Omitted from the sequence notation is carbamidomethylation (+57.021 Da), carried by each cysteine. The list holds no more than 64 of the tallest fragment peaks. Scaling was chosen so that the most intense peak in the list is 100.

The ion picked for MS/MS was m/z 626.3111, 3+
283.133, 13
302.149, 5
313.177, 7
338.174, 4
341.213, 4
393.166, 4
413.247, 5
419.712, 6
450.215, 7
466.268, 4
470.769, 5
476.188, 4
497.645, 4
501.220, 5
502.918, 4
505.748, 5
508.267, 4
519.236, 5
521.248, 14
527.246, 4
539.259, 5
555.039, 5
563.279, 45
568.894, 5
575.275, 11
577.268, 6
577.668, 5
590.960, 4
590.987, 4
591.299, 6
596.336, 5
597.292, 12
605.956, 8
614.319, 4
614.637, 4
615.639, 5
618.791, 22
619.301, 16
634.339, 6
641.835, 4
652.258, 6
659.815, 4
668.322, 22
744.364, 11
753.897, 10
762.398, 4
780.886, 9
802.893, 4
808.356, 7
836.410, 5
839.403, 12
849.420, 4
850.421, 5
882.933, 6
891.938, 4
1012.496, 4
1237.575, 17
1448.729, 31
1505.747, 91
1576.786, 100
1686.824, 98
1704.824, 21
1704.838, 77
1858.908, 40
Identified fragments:
283.133 b3-H2O
341.213 int(AGLV)
450.215 y4
505.748 b10-H2O^2
521.248 y5
575.275 y10^2
618.791 y11^2
634.339 y6
659.815 y12-NH3^2
668.322 y12^2
744.364 y14-H2O^2
762.398 y7
849.420 y8
1012.496 y9
1448.729 y13
1505.747 y14
1576.786 y15
1686.824 y16-H2O
1704.838 y16
Top candidate: ATQAGLVSHYSQIADSTK [99%]
Calculated mass: 1875.9327 Da
Error: -11.3 ppm

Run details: Proteolytic enzyme: trypsin.